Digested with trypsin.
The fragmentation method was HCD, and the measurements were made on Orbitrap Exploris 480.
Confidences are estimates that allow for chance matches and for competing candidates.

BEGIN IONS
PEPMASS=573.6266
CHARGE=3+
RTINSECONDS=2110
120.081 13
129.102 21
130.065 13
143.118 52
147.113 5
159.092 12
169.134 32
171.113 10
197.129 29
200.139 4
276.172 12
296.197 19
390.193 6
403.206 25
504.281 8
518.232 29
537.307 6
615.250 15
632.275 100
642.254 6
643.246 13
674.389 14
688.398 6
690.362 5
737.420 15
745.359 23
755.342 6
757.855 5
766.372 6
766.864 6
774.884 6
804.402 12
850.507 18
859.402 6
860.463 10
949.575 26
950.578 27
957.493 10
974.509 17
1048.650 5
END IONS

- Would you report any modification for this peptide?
  Negative.

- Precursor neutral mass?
  First m/z − 1.00728, then × 3: 1717.858 Da.

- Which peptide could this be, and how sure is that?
    GIFKLDWNINDNNR, probability 99%

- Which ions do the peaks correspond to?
  120.081 is immonium F; 143.118 is a2; 159.092 is immonium W; 171.113 is b2; 276.172 is internal FK; 403.206 is y3; 504.281 is internal FKLD; 518.232 is y4; 615.250 is y5-NH3; 632.275 is y5; 674.389 is b6; 745.359 is y6; 766.372 is y12-NH3 2+; 774.884 is y12 2+; 859.402 is y7; 860.463 is b7; 957.493 is b8-NH3; 974.509 is b8

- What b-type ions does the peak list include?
  b2, b6, b7 and b8.

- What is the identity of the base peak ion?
  The ion y5 gives the peak at m/z 632.275; it corresponds to the last 5 residues (NDNNR), charge 1+.

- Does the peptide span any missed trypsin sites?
  1 altogether: after K4.

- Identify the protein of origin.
  TonB-dependent receptor plug (Celly_0308, F0RHN4, Cellulophaga lytica), residues 356 to 369.